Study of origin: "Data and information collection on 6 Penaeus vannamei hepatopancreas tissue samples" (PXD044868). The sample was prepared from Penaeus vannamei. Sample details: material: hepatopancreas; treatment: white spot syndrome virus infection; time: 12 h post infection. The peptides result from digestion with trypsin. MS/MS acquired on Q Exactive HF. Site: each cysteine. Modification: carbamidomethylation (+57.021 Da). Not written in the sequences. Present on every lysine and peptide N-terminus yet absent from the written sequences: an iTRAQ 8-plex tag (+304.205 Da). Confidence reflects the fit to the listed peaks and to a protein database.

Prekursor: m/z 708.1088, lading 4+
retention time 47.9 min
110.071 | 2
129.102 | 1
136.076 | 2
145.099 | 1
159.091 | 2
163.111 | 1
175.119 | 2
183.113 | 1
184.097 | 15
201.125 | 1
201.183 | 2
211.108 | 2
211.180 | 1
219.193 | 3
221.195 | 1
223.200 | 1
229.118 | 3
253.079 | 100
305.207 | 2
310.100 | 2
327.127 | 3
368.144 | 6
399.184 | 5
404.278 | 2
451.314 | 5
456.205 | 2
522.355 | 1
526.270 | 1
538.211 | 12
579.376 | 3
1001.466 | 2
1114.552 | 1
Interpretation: VQNWDEDVTFVHNNVVVEPER
Confidence: tentative, 60%
Alternative assignments: n/a
Neutral mass: 2828.406 Da
Peak assignments: immonium W (159.091), immonium H (110.071), b1 (404.278), y1 (175.119)